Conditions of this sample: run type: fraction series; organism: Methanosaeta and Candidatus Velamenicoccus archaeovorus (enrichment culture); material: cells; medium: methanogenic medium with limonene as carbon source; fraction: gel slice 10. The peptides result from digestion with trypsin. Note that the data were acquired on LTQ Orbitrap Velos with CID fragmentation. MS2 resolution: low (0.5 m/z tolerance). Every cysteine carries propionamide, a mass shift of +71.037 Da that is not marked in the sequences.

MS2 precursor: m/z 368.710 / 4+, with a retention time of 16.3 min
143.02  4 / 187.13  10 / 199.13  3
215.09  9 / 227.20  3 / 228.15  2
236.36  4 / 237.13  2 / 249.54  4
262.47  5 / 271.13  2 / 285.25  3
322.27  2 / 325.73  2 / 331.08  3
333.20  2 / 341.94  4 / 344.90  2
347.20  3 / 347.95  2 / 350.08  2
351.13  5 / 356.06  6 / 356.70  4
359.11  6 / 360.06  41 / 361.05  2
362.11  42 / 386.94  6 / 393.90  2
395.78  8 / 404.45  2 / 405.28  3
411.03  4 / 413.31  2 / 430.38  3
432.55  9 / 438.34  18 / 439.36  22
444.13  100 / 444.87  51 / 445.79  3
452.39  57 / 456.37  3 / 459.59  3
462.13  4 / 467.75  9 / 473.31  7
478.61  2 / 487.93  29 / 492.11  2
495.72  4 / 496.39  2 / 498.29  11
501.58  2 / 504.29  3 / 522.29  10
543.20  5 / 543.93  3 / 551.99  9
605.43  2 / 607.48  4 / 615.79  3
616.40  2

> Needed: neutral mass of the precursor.
A neutral mass of 1470.811 Da follows from (m/z − 1.00728) × 4.

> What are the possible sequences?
{"AAVQQALEEKEKK": "99%"}

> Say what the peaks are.
y6²⁺ 395.78; y7²⁺ 452.39; y8²⁺ 487.93; y9²⁺ 551.99; y11³⁺ 444.13; y12³⁺ 467.75; b2 143.02; b5 498.29